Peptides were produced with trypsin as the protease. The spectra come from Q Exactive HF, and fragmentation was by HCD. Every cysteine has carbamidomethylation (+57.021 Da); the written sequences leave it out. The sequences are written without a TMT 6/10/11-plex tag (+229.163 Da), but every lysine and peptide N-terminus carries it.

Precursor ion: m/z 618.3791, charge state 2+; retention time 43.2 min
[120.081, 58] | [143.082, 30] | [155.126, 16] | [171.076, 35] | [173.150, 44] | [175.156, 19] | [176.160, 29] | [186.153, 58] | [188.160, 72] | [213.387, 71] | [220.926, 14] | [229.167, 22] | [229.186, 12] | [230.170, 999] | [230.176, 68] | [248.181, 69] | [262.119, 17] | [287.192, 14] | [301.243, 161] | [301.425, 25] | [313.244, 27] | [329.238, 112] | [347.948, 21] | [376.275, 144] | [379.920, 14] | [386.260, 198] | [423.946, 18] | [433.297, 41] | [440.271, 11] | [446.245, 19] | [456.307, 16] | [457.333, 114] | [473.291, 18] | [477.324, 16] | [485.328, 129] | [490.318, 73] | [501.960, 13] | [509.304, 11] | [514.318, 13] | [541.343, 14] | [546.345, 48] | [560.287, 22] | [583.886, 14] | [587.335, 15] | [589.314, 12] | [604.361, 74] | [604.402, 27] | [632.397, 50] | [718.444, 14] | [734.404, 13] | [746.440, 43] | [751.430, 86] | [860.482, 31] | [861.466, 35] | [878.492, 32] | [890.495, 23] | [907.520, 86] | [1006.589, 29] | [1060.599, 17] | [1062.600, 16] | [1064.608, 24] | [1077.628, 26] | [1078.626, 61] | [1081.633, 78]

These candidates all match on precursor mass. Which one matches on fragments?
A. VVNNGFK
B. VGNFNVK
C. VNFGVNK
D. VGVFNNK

Choice D, VGVFNNK.

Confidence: almost certain
Annotation:
230.170  tag ion
386.260  b2
301.243  a1
376.275  y1
485.328  b3
457.333  a3
329.238  b1
751.430  y4
907.520  y6
604.361  y3
490.318  y2
120.081  imm. F
632.397  b4
746.440  b5
860.482  b6
604.402  a4
890.495  y6-NH3
473.291  y2-NH3
587.335  y3-NH3
718.444  a5
734.404  y4-NH3